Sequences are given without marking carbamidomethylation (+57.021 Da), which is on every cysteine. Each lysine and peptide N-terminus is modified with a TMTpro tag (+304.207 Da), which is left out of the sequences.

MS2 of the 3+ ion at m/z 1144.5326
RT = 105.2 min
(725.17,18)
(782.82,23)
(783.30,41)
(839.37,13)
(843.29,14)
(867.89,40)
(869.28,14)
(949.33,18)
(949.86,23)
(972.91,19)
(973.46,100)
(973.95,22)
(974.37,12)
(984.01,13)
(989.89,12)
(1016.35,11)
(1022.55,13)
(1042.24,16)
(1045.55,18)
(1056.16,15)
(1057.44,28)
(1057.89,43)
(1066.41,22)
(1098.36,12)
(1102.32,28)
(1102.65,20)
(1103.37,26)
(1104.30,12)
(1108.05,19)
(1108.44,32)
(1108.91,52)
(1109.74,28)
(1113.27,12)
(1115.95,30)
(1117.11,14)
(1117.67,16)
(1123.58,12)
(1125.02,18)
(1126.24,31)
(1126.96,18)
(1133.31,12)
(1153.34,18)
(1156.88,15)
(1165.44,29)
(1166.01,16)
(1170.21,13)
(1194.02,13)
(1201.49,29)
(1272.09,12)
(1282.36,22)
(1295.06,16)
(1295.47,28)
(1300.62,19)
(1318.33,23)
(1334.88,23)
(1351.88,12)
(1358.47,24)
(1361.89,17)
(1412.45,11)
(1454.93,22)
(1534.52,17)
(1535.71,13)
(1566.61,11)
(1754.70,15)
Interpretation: YHQDTQGWEDIGYSFVVGSDGYVYEGR
Probability: 99%
Alternatives: none close
PTMs: only the fixed ones
Elemental formula: C149[13C]7H216N36[15N]2O50
Calculated monoisotopic mass: 3430.5703 Da
Precursor error: +1.7 ppm
Explained intensity: 30%
Cleavages seen: 9 of 26
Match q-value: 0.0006
Precursor neutral mass: 3430.576 Da
Order taken from the database: Y1-D10, Y13-F15, S19-D20, G21-V23, Y24-R27
Fragment annotation:
1057.89	b15-18^2 or b15-17^2
783.30	b10^2
867.89	b12^2
1115.95	b16^2
1201.49	y11
1295.47	b20^2
1454.93	b23^2
1066.41	b15^2
1102.65	y10
1300.62	y12
1045.55	y9
949.33	b5 or b13^2
1166.01	b17^2
1754.70	y16
843.29	y7
1194.02	b18^2
839.37	b11^2

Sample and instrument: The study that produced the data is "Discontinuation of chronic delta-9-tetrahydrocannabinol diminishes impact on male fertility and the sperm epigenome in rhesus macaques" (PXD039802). Sample: Macaca mulatta. Recorded for this sample: run type: fraction series; material: seminal fluid; mixed conditions: pre-THC, moderate THC, heavy THC and post-discontinuation samples plus pooled reference. Proteolytic enzyme: trypsin. Instrument of acquisition: Orbitrap Fusion. The fragment scans are low resolution (about ±0.5 m/z).